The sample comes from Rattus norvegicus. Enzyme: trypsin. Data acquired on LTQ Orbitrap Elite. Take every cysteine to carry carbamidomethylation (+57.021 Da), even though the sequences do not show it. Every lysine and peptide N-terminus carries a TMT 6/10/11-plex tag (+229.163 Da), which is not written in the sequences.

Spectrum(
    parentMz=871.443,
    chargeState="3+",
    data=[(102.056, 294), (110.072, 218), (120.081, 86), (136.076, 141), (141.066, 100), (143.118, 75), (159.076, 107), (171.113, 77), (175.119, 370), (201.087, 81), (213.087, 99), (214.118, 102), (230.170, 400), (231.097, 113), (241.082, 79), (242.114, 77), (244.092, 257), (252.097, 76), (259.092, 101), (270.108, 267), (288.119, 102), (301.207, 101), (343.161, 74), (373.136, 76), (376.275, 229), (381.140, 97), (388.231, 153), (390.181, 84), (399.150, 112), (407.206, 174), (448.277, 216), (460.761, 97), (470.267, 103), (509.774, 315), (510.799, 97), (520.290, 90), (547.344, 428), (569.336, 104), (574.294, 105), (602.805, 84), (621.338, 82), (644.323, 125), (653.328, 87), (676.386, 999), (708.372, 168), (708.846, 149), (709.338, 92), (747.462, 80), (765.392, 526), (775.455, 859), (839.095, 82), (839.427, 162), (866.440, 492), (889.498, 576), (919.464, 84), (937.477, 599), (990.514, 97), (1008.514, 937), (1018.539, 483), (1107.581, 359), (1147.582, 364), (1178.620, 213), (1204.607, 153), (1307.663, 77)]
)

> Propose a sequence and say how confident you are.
{"AFVEVNEEGTEAVAATGSTITMR": "99%"}

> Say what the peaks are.
  102.056 immonium E
  120.081 immonium F
  141.066 int(GT-18)
  143.118 int(AV-28)
  159.076 int(GT)
  171.113 int(AV)
  175.119 y_1
  201.087 int(EA)
  213.087 int(TE-18)
  214.118 int(VN)
  230.170 intact tag
  231.097 int(TE)
  241.082 int(EE-18)
  244.092 int(NE)
  259.092 int(EE)
  270.108 int(EGT-18)
  288.119 int(EGT)
  301.207 b_1
  343.161 int(EVN)
  373.136 int(NEE)
  390.181 y_3-17
  407.206 y_3
  448.277 b_2
  520.290 y_4
  547.344 b_3
  621.338 y_5
  676.386 b_4
  708.372 y_6
  747.462 a_5
  765.392 y_7
  775.455 b_5
  866.440 y_8
  889.498 b_6
  919.464 y_9-18
  937.477 y_9
  1008.514 y_10
  1018.539 b_7
  1107.581 y_11
  1147.582 b_8
  1178.620 y_12
  1204.607 b_9
  1307.663 y_13

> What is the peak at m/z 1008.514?
For m/z 1008.514, the assignment is y_10: the last 10 residues (AATGSTITMR), charge 1+.

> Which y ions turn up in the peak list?
y1, y3, y4, y5, y6, y7, y8, y9, y10, y11, y12 and y13.

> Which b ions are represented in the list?
b1, b2, b3, b4, b5, b6, b7, b8 and b9.

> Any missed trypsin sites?
No site was missed.